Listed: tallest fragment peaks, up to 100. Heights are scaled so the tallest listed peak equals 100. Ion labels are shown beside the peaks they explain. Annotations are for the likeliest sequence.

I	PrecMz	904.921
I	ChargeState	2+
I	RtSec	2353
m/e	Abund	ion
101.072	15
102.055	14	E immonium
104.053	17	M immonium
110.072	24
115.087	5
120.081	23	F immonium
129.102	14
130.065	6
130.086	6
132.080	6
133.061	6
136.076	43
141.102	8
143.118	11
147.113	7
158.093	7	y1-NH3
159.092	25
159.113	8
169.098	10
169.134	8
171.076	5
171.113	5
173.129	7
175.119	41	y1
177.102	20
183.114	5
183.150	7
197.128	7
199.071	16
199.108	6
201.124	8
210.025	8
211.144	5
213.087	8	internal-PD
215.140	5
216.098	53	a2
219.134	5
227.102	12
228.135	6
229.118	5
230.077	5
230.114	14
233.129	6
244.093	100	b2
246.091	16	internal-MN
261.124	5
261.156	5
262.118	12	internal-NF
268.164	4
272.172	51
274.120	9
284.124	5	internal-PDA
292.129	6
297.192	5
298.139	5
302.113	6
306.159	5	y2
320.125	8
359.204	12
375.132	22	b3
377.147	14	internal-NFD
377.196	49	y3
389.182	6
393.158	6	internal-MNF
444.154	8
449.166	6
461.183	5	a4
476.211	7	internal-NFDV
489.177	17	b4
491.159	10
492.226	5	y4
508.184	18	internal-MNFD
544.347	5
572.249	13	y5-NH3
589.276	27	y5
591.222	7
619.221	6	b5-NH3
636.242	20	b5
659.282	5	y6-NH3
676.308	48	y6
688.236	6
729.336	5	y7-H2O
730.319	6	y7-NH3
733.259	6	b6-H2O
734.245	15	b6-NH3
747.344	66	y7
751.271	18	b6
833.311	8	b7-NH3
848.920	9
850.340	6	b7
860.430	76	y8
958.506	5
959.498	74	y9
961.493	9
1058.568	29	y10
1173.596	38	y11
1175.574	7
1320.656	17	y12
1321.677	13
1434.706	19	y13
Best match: [Carbamidomethyl]-GEMNFDVVIASPDAMR - about even; GE[Carbamidomethyl]MNFDVVIASPDAMR - less likely
These differ only in where the modification sits.
Measured neutral mass: 1807.827 Da

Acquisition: Origin (species): Methylomonas sp. Recorded for this sample: strain: DH-1; material: cells; medium: nitrate mineral salts medium with 20% methane. The proteins were cleaved with trypsin. Acquisition: HCD on Q Exactive Plus.